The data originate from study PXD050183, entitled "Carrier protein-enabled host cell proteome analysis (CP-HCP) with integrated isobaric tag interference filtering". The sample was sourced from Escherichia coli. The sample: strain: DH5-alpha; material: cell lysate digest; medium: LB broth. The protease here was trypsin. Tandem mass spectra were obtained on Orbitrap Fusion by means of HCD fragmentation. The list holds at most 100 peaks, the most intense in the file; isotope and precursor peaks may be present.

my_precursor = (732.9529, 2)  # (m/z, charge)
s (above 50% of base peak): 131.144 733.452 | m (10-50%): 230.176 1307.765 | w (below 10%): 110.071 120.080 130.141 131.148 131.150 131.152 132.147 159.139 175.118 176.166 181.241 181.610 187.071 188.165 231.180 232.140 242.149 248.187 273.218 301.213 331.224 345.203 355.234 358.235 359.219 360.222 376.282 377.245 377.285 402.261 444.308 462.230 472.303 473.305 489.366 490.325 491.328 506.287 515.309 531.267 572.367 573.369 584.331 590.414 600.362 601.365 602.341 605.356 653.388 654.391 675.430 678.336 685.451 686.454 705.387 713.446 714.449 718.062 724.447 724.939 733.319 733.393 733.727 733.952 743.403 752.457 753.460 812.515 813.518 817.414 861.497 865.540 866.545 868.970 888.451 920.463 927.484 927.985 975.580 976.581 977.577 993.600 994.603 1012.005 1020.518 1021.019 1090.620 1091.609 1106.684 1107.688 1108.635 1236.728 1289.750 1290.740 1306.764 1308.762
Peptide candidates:
1) (+229.16)-ELQLVYNK(+229.16) - near certain, 99%
Cleavages seen: 7 of 7
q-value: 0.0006
Taxon: Escherichia coli
Precursor neutral mass: 1463.891 Da
Residues whose order the peaks leave open: none
Assignments:
tag reporter: 131.144
b3: 600.362
b1: 359.219
y1: 376.282
y3: 653.388
b4: 713.446
y3 isotope: 654.391
b3 isotope: 601.365
b5: 812.515
b2: 472.303
a1: 331.224
y2: 490.325
y4: 752.457
y6-NH3: 976.581
b2 isotope: 473.305
y5: 865.540
b1 isotope: 360.222
parent-NH3²⁺: 724.447
tag reporter: 130.141
tag reporter: 131.150
y6: 993.600
y1 isotope: 377.285
a2: 444.308
tag reporter: 131.148
a3: 572.367
y2 isotope: 491.328
a4: 685.451
b6: 975.580
y6-NH3 isotope: 977.577
tag reporter: 131.152
a4 isotope: 686.454
a3 isotope: 573.369
y7: 1106.684